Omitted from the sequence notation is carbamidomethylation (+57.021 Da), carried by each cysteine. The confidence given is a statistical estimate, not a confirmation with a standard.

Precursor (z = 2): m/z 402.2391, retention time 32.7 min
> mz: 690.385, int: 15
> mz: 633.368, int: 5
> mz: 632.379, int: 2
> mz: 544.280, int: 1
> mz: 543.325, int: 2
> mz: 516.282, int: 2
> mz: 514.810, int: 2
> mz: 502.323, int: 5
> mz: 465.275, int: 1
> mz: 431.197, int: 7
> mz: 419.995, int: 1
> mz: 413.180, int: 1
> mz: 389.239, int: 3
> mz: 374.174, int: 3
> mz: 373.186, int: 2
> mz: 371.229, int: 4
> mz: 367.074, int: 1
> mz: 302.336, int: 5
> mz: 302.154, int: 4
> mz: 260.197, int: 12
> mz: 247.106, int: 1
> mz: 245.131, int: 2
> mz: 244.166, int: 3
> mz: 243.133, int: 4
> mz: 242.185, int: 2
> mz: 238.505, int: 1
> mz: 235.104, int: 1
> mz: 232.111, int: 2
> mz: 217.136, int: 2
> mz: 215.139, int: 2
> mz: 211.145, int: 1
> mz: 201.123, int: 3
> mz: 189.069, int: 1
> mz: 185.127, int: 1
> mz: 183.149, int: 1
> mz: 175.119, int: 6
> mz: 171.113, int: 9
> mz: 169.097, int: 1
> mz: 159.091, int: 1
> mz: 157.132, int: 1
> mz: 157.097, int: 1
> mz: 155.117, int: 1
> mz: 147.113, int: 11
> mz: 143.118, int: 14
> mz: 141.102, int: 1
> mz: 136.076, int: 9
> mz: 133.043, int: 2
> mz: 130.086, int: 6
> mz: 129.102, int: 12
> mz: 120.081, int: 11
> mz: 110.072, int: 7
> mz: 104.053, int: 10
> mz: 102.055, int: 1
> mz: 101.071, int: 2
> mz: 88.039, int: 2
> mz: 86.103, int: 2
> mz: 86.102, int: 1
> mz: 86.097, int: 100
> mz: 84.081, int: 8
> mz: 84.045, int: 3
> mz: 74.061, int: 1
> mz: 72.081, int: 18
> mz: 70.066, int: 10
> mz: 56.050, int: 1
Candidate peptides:
1. LGMIEIK (99%)
Formula: C36H66N8O10S
Monoisotopic mass: 802.4623 Da
Precursor mass error: +1.7 ppm
Protein: non-specific serine/threonine protein kinase (QR46_0180, A0A132P1K1)
Location: 892-898
Observed mass: 802.464 Da
Stretches of unproven order: none
Marked peaks:
> mz: 690.385, int: 15 = y_6
> mz: 633.368, int: 5 = y_5
> mz: 632.379, int: 2 = ?
> mz: 544.280, int: 1 = b_5
> mz: 543.325, int: 2 = ?
> mz: 516.282, int: 2 = a_5
> mz: 514.810, int: 2 = ?
> mz: 502.323, int: 5 = y_4
> mz: 465.275, int: 1 = ?
> mz: 431.197, int: 7 = int. GMIE
> mz: 419.995, int: 1 = ?
> mz: 413.180, int: 1 = ?
> mz: 389.239, int: 3 = y_3
> mz: 374.174, int: 3 = int. MIE
> mz: 373.186, int: 2 = ?
> mz: 371.229, int: 4 = y_3-18
> mz: 367.074, int: 1 = ?
> mz: 302.336, int: 5 = ?
> mz: 302.154, int: 4 = b_3
> mz: 260.197, int: 12 = y_2
> mz: 247.106, int: 1 = ?
> mz: 245.131, int: 2 = int. MI
> mz: 244.166, int: 3 = ?
> mz: 243.133, int: 4 = int. IE
> mz: 242.185, int: 2 = y_2-18
> mz: 238.505, int: 1 = ?
> mz: 235.104, int: 1 = ?
> mz: 232.111, int: 2 = ?
> mz: 217.136, int: 2 = int. MI-28
> mz: 215.139, int: 2 = int. IE-28
> mz: 211.145, int: 1 = ?
> mz: 201.123, int: 3 = ?
> mz: 189.069, int: 1 = int. GM
> mz: 185.127, int: 1 = ?
> mz: 183.149, int: 1 = ?
> mz: 175.119, int: 6 = ?
> mz: 171.113, int: 9 = b_2
> mz: 169.097, int: 1 = ?
> mz: 159.091, int: 1 = ?
> mz: 157.132, int: 1 = ?
> mz: 157.097, int: 1 = ?
> mz: 155.117, int: 1 = ?
> mz: 147.113, int: 11 = y_1
> mz: 143.118, int: 14 = a_2
> mz: 141.102, int: 1 = ?
> mz: 136.076, int: 9 = ?
> mz: 133.043, int: 2 = ?
> mz: 130.086, int: 6 = y_1-17
> mz: 129.102, int: 12 = y_1-18
> mz: 120.081, int: 11 = ?
> mz: 110.072, int: 7 = ?
> mz: 104.053, int: 10 = Imm-M
> mz: 102.055, int: 1 = Imm-E
> mz: 101.071, int: 2 = ?
> mz: 88.039, int: 2 = ?
> mz: 86.103, int: 2 = ?
> mz: 86.102, int: 1 = ?
> mz: 86.097, int: 100 = Imm-L/I
> mz: 84.081, int: 8 = Imm-K-17
> mz: 84.045, int: 3 = Imm-E-18
> mz: 74.061, int: 1 = ?
> mz: 72.081, int: 18 = ?
> mz: 70.066, int: 10 = ?
> mz: 56.050, int: 1 = ?

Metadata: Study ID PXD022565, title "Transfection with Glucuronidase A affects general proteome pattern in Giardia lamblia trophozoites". The sample is from Giardia duodenalis assemblage B. Protease for the digest: trypsin. Measured on Q Exactive HF (HCD).